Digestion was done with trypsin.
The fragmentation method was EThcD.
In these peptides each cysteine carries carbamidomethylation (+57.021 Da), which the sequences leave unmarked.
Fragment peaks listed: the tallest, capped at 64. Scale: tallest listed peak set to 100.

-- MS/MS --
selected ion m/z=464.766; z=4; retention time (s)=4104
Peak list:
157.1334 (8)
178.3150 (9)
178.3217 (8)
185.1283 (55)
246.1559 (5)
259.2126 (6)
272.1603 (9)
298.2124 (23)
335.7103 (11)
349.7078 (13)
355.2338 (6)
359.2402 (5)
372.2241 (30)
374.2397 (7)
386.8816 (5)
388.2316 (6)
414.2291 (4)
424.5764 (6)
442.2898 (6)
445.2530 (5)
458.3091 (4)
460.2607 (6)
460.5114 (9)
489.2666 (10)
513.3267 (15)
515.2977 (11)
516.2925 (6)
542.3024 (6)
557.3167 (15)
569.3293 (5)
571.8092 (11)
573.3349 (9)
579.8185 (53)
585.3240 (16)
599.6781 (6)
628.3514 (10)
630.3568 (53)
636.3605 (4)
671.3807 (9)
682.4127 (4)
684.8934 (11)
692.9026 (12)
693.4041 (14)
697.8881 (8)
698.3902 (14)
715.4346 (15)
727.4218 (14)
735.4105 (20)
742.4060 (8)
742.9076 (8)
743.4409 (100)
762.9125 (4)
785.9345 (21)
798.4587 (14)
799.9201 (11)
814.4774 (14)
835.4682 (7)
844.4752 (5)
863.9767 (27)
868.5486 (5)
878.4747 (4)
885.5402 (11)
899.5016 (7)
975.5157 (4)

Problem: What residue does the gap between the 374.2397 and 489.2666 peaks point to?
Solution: Gap 115.0269: aspartate (D), residue mass 115.0269.

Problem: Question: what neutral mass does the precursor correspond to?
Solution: The expression (m/z − 1.00728) × 4 evaluates to 1855.035 Da.

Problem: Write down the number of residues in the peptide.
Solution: 17 residues.

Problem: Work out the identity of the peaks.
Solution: y10++ 515.2977, y11++ 579.8185, y11+++ 386.8816, y12++ 636.3605, y12+++ 424.5764, y13++ 692.9026, z4 388.2316, z5 445.2530, z6 516.2925, z11++ 571.8092, z12++ 628.3514, z13++ 684.8934, z14++ 742.4060, z15++ 799.9201, b5 585.3240, b6++ 349.7078, b7++ 414.2291, b12++ 698.3902, c2 259.2126, c3 374.2397, c4 489.2666, c6 715.4346, c7 844.4752, c8 975.5157, c11++ 671.3807, c13++ 735.4105, c14++ 785.9345, c15++ 835.4682, c15+++ 557.3167, c16++ 863.9767, precursor-H2O++++ 460.2607, precursor-NH3++++ 460.5114, y13++ iso1 693.4041, z14++ iso1 742.9076

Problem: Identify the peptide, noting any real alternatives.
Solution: IKDDLIEMRPIAGTVGK
Reliability: 0.90
Apparently also in the isolation window: IAIGDVIAR, charge 2, m/z 464.29; its peaks: b2 185.1283, y2 246.1559, b3 298.2124, b4 355.2338, y3 359.2402, y4 458.3091, b6 569.3293, y5 573.3349, y6 630.3568, b7 682.4127, y7 743.4409, y8 814.4774